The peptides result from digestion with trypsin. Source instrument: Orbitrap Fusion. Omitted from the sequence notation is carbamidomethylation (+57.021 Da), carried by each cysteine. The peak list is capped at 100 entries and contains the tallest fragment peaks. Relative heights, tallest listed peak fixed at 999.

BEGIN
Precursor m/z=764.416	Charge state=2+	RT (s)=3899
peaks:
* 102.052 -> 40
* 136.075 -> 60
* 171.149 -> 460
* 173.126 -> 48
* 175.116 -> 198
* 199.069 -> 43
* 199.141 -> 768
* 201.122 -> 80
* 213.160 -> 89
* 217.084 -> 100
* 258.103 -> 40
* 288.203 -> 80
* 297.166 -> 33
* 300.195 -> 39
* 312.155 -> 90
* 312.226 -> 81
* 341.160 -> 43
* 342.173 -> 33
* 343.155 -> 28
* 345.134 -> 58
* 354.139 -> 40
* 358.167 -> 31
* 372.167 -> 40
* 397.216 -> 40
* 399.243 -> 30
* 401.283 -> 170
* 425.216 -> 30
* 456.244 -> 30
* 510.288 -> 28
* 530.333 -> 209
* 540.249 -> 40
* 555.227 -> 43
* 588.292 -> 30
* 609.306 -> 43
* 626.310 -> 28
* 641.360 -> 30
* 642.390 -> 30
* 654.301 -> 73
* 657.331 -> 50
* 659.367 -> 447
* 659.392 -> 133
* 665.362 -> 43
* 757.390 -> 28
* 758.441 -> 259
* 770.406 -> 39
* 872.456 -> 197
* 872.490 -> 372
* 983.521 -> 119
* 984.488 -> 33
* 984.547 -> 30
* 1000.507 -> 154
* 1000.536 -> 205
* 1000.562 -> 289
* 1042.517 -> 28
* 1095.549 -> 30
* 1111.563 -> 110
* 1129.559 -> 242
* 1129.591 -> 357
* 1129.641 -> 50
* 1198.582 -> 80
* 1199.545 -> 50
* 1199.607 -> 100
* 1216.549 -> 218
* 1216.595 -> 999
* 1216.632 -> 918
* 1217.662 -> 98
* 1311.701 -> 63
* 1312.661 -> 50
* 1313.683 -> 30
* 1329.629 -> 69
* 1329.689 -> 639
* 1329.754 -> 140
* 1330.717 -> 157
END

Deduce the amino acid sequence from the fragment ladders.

Neutral mass 1526.817 Da (precursor m/z 764.416, 2+).

y series | from C-terminus | start H2O + H+ (19.018):
y1 175.116: +156.098 = R
y2 288.203: +113.087 = L/I
y3 401.283: +113.080 = L/I
y4 530.333: +129.050 = E
y5 659.367: +129.034 = E
y6 758.441: +99.074 = V
y7 872.490: +114.049 = N
y8 1000.536: +128.046 = Q
y9 1129.591: +129.055 = E
y10 1216.632: +87.041 = S
Going from the last y ion to the whole peptide (MH+): 311.19 = a gap of unknown composition

b series, N-terminal residue first, counted from a proton (1.007):
b2 199.141: +198.134 = possibly V + V
b3 312.226: +113.085 = L/I
b? 770.406: +458.180 = a gap of unknown composition

The steps fix <gap 198.134>LSEQNVEELLR, where a mass stands for residues that they leave open. L stands for leucine or isoleucine, which have the same mass.

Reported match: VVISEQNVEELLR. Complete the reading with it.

198.134 = VV (calculated 198.137)
Its calculated mass is 1526.830 Da, and the precursor gives 1526.817.

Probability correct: 99%
Labelled peaks:
* 171.149 = a2
* 175.116 = y1
* 199.141 = b2
* 201.122 = int(IS)
* 213.160 = int(VI)
* 217.084 = int(SE)
* 288.203 = y2
* 312.226 = b3
* 401.283 = y3
* 510.288 = b5-H2O
* 530.333 = y4
* 641.360 = y5-H2O
* 659.367 = y5
* 665.362 = y11²⁺
* 758.441 = y6
* 770.406 = b7
* 872.490 = y7
* 983.521 = y8-NH3
* 1000.536 = y8
* 1111.563 = y9-H2O
* 1129.591 = y9
* 1199.607 = y10-NH3
* 1216.632 = y10
* 1311.701 = y11-H2O
* 1312.661 = y11-NH3
* 1329.689 = y11